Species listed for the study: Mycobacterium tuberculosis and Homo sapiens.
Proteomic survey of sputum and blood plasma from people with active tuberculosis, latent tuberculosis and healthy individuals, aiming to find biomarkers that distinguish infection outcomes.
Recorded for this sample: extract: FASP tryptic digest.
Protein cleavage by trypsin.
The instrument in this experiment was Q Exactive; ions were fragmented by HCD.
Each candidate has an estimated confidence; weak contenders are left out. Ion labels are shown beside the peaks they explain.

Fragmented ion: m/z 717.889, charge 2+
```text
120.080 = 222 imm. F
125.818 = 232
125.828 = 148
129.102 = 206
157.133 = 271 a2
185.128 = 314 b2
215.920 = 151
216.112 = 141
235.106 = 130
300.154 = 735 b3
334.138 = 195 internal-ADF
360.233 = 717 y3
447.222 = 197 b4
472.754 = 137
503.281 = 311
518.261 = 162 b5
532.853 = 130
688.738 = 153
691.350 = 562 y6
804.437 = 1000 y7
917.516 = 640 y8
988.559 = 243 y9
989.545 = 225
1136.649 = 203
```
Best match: LADFALLCLDGKR (confident)
Chemical formula: C64H107N17O18S
Calculated mass: 1433.7701 Da
Explained intensity: 71%
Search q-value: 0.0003
Protein match: Lactotransferrin (LTF, P02788)
Position in protein: 587-599
Neutral mass: 1433.763 Da
Residues whose order the peaks leave open: L1-A2, C8-D10, G11-R13